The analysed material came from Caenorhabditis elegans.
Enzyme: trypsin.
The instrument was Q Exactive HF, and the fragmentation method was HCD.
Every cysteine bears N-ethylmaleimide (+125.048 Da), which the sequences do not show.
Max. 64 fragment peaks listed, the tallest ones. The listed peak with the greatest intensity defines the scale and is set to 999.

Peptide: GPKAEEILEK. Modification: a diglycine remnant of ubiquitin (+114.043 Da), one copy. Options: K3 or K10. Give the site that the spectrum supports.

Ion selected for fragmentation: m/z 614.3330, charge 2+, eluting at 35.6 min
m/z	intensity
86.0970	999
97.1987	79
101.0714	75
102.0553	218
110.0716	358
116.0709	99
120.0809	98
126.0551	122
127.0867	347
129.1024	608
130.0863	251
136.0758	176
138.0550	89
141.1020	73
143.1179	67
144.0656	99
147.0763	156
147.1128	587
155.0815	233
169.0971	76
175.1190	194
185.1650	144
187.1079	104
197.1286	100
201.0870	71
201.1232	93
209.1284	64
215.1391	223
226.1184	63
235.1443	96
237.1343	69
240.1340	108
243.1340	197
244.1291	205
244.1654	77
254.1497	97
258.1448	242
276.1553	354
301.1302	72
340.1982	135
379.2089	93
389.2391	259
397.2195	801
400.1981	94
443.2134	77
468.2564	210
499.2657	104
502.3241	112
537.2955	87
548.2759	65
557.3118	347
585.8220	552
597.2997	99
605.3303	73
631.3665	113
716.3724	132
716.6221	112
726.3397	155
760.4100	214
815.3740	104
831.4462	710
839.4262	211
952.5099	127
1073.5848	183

K3 accounts for y1 at 147.1128, b3 at 397.2195 and y7 at 831.4462, which K10 cannot do. Result: site K3, GPK(+114.04)AEEILEK.

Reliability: 99%
Fragment assignments:
86.0970	imm(L/I)
397.2195	b3
831.4462	y7
129.1024	y1-H2O
147.1128	y1
585.8220	y9 2+
276.1553	y2
127.0867	a2
389.2391	y3
130.0863	y1-NH3
258.1448	y2-H2O
155.0815	b2
215.1391	EI-CO internal
102.0553	imm(E)
760.4100	y6
839.4262	b7
468.2564	b4
243.1340	EI internal
1073.5848	y8
726.3397	b6
340.1982	PK(+114.04) internal
952.5099	b8
631.3665	y5
502.3241	y4
597.2997	b5
379.2089	b3-H2O
537.2955	y8 2+
443.2134	AEEI internal
605.3303	precursor-H2O 2+
201.0870	AE internal